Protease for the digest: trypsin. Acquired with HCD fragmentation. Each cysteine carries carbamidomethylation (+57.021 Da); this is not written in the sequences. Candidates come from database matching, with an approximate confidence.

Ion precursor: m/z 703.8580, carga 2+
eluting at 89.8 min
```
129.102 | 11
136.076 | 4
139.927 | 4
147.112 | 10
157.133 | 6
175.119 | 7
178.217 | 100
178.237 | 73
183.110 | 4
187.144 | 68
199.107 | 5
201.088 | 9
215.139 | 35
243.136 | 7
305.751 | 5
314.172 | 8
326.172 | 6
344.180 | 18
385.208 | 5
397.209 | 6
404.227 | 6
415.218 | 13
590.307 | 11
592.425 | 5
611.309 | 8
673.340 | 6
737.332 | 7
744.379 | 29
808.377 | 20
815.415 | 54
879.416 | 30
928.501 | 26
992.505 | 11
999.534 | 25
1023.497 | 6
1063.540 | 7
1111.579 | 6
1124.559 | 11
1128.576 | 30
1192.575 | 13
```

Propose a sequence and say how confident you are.
TLEALAAM[Oxidation]WQTR
Match confidence: firm

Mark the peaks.
* 175.119 = y1 +R
* 404.227 = y3 +QT
* 590.307 = y4 +W
* 737.332 = y5 +M[Oxidation]
* 808.377 = y6 +A
* 879.416 = y7 +A
* 992.505 = y8 +L
* 1063.540 = y9 +A
* 1192.575 = y10 +E
* 215.139 = b2 +TL
* 344.180 = b3 +E
* 415.218 = b4 +A
* 673.340 = y5-CH4SO
* 744.379 = y6-CH4SO
* 815.415 = y7-CH4SO
* 928.501 = y8-CH4SO
* 999.534 = y9-CH4SO
* 1128.576 = y10-CH4SO
* 326.172 = b3-H2O
* 397.209 = b4-H2O
* 187.144 = a2
* 314.172 = internal LEA
* 385.208 = internal EALA